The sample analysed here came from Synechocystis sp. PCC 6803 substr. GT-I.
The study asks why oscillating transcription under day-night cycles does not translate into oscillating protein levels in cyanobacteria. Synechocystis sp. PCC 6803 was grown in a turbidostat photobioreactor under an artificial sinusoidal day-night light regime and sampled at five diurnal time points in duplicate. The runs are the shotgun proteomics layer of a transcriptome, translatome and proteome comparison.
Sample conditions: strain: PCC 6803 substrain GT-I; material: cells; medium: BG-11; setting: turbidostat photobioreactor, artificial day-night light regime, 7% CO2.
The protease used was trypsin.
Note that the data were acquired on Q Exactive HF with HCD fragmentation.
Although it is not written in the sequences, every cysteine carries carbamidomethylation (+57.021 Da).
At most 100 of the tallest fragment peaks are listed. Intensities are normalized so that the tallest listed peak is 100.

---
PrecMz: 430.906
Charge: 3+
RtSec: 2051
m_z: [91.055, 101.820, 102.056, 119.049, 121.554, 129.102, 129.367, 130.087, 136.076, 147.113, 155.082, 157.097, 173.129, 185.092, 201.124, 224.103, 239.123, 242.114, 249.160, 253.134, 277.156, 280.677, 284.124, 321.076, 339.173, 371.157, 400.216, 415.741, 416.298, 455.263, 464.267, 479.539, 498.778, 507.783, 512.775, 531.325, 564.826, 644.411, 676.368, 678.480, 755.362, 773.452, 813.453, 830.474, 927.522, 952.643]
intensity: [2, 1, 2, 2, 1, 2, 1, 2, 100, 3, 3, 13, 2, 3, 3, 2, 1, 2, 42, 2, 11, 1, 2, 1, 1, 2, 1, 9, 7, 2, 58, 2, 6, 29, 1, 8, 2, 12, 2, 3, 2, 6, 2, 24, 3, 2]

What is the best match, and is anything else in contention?
YLSPGELDRIK
Assignment confidence: 0.99
Other candidates: nothing close

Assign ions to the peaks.
- 102.056: Imm-E
- 129.102: y1-H2O
- 130.087: y1-NH3
- 136.076: Imm-Y
- 147.113: y1
- 155.082: int PG
- 157.097: int SP-CO
- 173.129: int LS-CO
- 185.092: int SP
- 201.124: int LS
- 224.103: int SPG-H2O
- 242.114: int SPG
- 249.160: a2
- 277.156: b2
- 284.124: int PGE
- 371.157: int SPGE
- 415.741: y7^2
- 416.298: y3
- 455.263: y8-H2O^2
- 464.267: y8^2
- 498.778: y9-H2O^2
- 507.783: y9^2
- 531.325: y4
- 644.411: y5
- 773.452: y6
- 813.453: y7-NH3
- 830.474: y7
- 927.522: y8

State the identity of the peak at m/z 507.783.
Assignment for m/z 507.783: y9^2, i.e. the last 9 residues (SPGELDRIK), charge 2+.